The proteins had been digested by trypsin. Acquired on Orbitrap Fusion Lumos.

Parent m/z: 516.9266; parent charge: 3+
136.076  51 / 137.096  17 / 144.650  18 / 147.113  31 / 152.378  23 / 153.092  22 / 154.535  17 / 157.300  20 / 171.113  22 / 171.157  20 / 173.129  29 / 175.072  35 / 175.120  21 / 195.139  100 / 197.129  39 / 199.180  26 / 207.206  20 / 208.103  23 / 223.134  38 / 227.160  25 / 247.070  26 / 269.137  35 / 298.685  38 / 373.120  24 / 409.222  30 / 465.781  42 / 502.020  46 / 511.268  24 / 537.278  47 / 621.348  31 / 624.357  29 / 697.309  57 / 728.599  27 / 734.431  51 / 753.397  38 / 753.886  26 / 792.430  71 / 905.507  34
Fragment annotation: 697.309 (y5), 537.278 (y4), 753.397 (b6), 269.137 (y4++), 409.222 (y3), 624.357 (b5), 511.268 (b4), 175.120 (y1)
Top candidate: LHM[Oxidation]LLEVC[Carbamidomethyl]QFSR (confident, 99%)
PTMs: oxidation on M3 and carbamidomethylation on C8
Chemical formula: C67H109N19O19S2
Calculated monoisotopic mass: 1547.7589 Da
Share of listed intensity explained: 22%
Order not fixed by the main ion series: L1-L4, F10-S11